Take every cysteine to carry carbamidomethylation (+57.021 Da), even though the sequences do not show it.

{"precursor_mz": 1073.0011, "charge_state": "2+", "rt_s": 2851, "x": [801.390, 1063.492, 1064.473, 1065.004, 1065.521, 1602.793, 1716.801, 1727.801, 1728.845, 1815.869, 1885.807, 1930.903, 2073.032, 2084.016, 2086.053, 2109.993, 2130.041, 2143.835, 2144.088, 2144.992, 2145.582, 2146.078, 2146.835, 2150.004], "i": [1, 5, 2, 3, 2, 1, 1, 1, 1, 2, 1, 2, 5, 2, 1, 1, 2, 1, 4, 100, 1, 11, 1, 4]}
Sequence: DVDVN[Deamidated]GHAENWDGYLQAIK
Confidence in the match: leaning, 75%
Other candidates: -
Explained peaks:
y14 2+: 801.390
y15: 1716.801
y16: 1815.869
b17: 1885.807
y17: 1930.903
precursor: 2144.992

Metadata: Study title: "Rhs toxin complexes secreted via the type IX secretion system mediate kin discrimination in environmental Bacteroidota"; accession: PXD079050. Sample organism: Chryseobacterium nematophagum. Digested with trypsin. These spectra were measured on timsTOF HT.